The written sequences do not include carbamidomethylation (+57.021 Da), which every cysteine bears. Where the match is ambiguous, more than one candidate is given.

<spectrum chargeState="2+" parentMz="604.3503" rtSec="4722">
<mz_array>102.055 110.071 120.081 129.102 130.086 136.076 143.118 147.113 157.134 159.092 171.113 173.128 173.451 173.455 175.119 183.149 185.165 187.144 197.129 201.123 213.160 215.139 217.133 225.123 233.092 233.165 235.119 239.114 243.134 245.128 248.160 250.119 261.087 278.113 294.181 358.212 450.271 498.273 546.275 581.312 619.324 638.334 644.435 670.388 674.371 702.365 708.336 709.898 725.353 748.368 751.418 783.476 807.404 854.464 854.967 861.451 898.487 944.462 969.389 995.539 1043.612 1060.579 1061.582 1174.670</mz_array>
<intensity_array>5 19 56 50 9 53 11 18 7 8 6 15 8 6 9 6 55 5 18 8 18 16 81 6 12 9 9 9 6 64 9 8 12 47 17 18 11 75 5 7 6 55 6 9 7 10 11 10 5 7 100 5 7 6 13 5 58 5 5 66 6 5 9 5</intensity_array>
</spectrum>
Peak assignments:
147.113,y1 +K
294.181,y2 +F
450.271,y4 +GV
581.312,y5 +M
638.334,y6 +G
751.418,y7 +L
898.487,y8 +F
995.539,y9 +P
498.273,y9 2+
213.160,b2 +LV
1061.582,b10
129.102,y1-H2O
130.086,y1-NH3
185.165,a2
143.118,LG-CO internal
171.113,LG internal
197.129,VP internal
217.133,PF-CO internal
245.128,PF internal
358.212,PFL internal
546.275,PFLGM internal
120.081,imm(F)
Putative IDs:
1. LVPFLGMGVFK - very strong, 99%
Calculated monoisotopic mass: 1206.6835 Da
Precursor error: +2.1 ppm
Share of listed intensity explained: 66%
Backbone bonds with an ion: 8 of 10
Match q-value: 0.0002
Protein: SIR2-like domain-containing protein (SMUL_1333, A0AA86ALC5)
Precursor neutral mass: 1206.686 Da
Residues the ladder does not order: L1-V2, G8-V9

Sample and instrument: Organisms in this study: Sulfurospirillum multivorans and Sulfurospirillum cavolei NBRC 109482. Sample details: material: cells; extract: crude extract, short SDS gel cleanup. Cleavage enzyme: trypsin. MS instrument: Orbitrap Fusion | fragmentation: HCD.